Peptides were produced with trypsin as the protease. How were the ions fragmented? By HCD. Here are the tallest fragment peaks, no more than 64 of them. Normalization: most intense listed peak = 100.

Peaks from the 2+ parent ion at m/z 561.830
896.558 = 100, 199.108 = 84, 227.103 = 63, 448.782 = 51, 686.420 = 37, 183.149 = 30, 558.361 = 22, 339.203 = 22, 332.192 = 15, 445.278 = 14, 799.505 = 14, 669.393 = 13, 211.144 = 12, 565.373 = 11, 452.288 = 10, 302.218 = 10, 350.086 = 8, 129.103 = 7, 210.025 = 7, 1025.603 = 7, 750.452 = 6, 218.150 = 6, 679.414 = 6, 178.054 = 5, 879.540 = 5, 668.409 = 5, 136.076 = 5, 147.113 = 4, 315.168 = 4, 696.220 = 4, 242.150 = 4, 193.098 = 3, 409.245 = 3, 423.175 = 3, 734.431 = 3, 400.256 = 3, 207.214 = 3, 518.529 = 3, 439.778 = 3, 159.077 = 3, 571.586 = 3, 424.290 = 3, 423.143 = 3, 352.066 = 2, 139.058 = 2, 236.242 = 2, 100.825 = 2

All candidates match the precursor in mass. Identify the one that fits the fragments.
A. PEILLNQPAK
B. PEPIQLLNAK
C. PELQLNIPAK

B.

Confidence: 99%
Assigned peaks:
* 896.558 = y8
* 199.108 = a2
* 227.103 = b2
* 448.782 = y8++
* 686.420 = y6
* 183.149 = int. PI-CO
* 558.361 = y5
* 339.203 = int. PIQ
* 332.192 = y3
* 445.278 = y4
* 799.505 = y7
* 669.393 = y6-NH3
* 211.144 = int. PI
* 565.373 = int. PIQLL
* 452.288 = int. PIQL
* 129.103 = y1-H2O
* 1025.603 = y9
* 218.150 = y2
* 679.414 = int. PIQLLN
* 147.113 = y1
* 315.168 = y3-NH3
* 242.150 = int. IQ
* 400.256 = y7++